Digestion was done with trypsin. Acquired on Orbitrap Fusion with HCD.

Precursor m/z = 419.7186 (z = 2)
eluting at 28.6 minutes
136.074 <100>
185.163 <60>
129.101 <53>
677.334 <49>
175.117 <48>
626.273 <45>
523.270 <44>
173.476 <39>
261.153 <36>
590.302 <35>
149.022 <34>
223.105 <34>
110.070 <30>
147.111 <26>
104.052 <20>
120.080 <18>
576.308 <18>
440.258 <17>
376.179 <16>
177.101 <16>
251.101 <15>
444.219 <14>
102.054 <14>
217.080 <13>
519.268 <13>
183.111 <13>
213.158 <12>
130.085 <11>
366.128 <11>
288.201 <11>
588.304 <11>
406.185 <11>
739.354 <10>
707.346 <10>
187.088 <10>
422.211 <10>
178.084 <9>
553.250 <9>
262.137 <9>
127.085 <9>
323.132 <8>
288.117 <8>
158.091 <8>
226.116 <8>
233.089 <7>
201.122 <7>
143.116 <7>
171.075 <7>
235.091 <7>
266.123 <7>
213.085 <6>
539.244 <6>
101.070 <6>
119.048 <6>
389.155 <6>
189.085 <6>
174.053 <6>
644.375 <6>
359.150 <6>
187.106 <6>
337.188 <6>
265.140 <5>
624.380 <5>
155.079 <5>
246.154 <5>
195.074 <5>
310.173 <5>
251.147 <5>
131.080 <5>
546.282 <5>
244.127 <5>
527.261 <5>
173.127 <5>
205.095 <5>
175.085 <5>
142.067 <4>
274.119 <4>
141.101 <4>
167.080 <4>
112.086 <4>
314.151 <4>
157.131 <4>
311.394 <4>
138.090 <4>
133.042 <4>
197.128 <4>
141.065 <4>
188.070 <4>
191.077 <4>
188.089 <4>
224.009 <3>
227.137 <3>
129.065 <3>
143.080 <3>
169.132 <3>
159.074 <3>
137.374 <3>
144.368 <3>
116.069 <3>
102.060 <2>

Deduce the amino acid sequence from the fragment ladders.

The neutral mass calculated from the precursor m/z 419.7186 and charge 2+ is 837.423 Da.

y series, C-terminal residue first, counted from water plus a proton (19.018):
y1 147.111: +128.093 = K
y2 261.153: +114.042 = N
y3 376.179: +115.026 = D
y4 539.244: +163.065 = Y
y5 626.273: +87.029 = S
y6 739.354: +113.081 = L/I
Remainder from the last y ion to MH+: 99.08 = V

Peptide: VLSYDNK | calculated mass: 837.423 Da. Caveat: nothing in these steps tells L from I.

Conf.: near certain
Identified fragments:
  129.101 y1-H2O
  130.085 y1-NH3
  136.074 imm(Y)
  147.111 y1
  185.163 a2
  213.158 b2
  244.127 y2-NH3
  261.153 y2
  359.150 y3-NH3
  366.128 int(SYD)
  376.179 y3
  539.244 y4
  626.273 y5
  739.354 y6